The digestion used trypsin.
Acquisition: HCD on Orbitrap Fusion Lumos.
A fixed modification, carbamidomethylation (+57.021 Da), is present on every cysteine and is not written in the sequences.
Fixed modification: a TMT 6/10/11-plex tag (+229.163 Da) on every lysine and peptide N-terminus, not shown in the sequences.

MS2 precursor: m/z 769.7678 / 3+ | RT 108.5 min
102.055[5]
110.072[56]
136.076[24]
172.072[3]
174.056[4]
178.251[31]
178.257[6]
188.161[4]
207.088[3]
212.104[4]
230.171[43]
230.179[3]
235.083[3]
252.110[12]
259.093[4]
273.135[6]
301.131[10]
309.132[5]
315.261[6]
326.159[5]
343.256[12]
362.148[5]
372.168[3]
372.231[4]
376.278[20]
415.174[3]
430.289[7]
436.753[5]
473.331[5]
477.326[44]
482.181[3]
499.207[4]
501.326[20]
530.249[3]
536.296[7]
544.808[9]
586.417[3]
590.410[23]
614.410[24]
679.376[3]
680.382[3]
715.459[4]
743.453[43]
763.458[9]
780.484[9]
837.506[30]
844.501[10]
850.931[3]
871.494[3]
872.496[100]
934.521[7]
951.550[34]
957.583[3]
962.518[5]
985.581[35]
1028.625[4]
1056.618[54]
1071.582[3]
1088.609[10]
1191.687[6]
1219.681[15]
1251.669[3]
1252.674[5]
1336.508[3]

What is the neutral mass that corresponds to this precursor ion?
2306.282 Da. Working: subtract the proton mass 1.00728 from the m/z, then multiply by 3.

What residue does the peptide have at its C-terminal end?
Lysine, K.

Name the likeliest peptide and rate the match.
1. ISALEEIAYHNGW(+3.99)ITK	probable, 90%

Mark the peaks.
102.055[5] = imm. E
110.072[56] = imm. H
136.076[24] = imm. Y
172.072[3] = NG internal
174.056[4] = ?
178.251[31] = ?
178.257[6] = ?
188.161[4] = ?
207.088[3] = ?
212.104[4] = ?
230.171[43] = tag ion
230.179[3] = ?
235.083[3] = ?
252.110[12] = HN internal
259.093[4] = EE internal
273.135[6] = YH-28 internal
301.131[10] = YH internal
309.132[5] = HNG internal
315.261[6] = a1
326.159[5] = ?
343.256[12] = b1
362.148[5] = NGW(+3.99) internal
372.168[3] = AYH internal
372.231[4] = ?
376.278[20] = y1
415.174[3] = YHN internal
430.289[7] = b2
436.753[5] = ?
473.331[5] = a3
477.326[44] = y2
482.181[3] = ?
499.207[4] = HNGW(+3.99) internal
501.326[20] = b3
530.249[3] = ?
536.296[7] = y7-17^2+
544.808[9] = y7^2+
586.417[3] = a4
590.410[23] = y3
614.410[24] = b4
679.376[3] = ?
680.382[3] = ?
715.459[4] = a5
743.453[43] = b5
763.458[9] = y4-17
780.484[9] = y4
837.506[30] = y5
844.501[10] = a6
850.931[3] = b13-17^2+
871.494[3] = ?
872.496[100] = b6
934.521[7] = y6-17
951.550[34] = y6
957.583[3] = a7
962.518[5] = ?
985.581[35] = b7
1028.625[4] = a8
1056.618[54] = b8
1071.582[3] = y7-17
1088.609[10] = y7
1191.687[6] = a9
1219.681[15] = b9
1251.669[3] = y8
1252.674[5] = ?
1336.508[3] = ?